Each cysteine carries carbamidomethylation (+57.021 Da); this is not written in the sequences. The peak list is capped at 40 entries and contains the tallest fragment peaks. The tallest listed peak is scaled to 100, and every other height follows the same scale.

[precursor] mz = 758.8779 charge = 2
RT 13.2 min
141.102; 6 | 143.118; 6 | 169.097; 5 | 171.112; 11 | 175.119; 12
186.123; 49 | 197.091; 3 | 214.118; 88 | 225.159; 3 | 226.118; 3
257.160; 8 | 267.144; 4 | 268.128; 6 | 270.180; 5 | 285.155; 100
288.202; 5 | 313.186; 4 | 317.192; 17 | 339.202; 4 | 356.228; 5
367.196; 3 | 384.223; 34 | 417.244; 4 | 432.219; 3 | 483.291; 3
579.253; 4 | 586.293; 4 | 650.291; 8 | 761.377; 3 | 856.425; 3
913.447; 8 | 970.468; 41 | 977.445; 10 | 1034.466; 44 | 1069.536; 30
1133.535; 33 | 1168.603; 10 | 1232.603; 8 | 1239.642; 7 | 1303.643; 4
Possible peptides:
1. NVAVVGGGNVAM[+15.9949]DAAR 0.99
Mods: oxidation on M12
Chemical formula: C61H105N21O22S
Monoisotopic mass: 1515.7464 Da
Share of listed intensity explained: 95%
Cleavages seen: 10 of 15
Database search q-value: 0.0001
Stretches of unproven order: N1-V2, G7-V10
Annotation: [(143.118, "int VA-28"), (171.112, "int VA"), (175.119, "y1"), (186.123, "a2"), (197.091, "b2-17"), (214.118, "b2"), (257.160, "a3"), (267.144, "b3-18"), (268.128, "b3-17"), (270.180, "int VAV"), (285.155, "b3"), (313.186, "int VVGG"), (317.192, "y3"), (356.228, "a4"), (367.196, "b4-17"), (384.223, "b4"), (432.219, "y4"), (483.291, "b5"), (579.253, "y5"), (586.293, "y6-64"), (650.291, "y6"), (856.425, "y9-64"), (913.447, "y10-64"), (970.468, "y11-64"), (977.445, "y10"), (1034.466, "y11"), (1069.536, "y12-64"), (1133.535, "y12"), (1168.603, "y13-64"), (1232.603, "y13"), (1239.642, "y14-64"), (1303.643, "y14")]

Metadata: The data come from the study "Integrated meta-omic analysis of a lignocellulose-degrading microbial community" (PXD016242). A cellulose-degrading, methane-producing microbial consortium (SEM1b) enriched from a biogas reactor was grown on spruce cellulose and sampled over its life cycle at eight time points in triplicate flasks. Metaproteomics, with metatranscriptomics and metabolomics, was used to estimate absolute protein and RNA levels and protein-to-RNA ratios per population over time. Sample details: organism: SEM1b microbial consortium (Ruminiclostridium thermocellum, Coprothermobacter proteolyticus, Methanothermobacter thermautotrophicus and others); material: cells from culture; medium: spruce cellulose medium; time: 18 h. Peptides were generated by digestion with trypsin. MS instrument: Q Exactive | fragmentation: HCD.